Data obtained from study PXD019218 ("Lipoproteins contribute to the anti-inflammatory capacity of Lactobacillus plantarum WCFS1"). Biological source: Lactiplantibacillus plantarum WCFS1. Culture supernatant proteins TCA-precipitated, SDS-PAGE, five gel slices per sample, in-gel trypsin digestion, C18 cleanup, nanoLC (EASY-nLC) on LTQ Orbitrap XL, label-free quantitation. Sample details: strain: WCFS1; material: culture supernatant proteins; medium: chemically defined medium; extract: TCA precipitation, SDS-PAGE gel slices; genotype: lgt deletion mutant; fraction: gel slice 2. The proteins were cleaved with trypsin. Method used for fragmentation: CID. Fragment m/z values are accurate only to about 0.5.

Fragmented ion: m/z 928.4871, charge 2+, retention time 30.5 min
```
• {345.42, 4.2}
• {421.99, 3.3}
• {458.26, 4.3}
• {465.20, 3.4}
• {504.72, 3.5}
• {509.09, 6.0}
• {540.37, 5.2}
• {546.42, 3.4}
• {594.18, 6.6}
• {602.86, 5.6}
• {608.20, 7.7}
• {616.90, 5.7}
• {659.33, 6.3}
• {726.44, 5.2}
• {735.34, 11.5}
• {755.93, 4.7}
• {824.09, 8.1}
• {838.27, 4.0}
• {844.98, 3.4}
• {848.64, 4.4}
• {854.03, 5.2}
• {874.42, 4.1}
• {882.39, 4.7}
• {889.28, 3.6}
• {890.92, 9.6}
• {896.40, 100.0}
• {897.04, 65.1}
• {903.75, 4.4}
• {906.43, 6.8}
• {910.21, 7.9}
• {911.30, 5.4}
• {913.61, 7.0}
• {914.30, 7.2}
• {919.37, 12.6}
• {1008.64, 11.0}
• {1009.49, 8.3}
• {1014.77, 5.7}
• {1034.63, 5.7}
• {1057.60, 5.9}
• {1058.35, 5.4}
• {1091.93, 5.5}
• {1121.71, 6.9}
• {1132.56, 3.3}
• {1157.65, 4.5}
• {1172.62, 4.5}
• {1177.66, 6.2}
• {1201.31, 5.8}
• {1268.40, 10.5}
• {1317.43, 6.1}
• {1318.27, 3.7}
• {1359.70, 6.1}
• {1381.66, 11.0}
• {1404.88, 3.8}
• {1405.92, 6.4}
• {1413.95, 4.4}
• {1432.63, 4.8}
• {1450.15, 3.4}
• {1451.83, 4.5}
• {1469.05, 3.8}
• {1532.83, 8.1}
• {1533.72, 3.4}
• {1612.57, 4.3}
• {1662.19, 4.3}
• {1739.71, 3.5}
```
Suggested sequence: STRAM[Oxidation]TSQEIFLSQIK, probability 90%
Modifications: oxidation on M5
Theoretical neutral mass: 1854.9509 Da
Share of listed intensity explained: 14%
Neutral mass: 1854.960 Da
Residues the ladder does not order: S1-E9, S13-K16
Peak identities: 458.26 -> y4-NH3, 735.34 -> y6, 848.64 -> y7, 919.37 -> p-H2O^2, 1008.64 -> b9, 1009.49 -> b9 iso1, 1268.40 -> b11, 1381.66 -> b12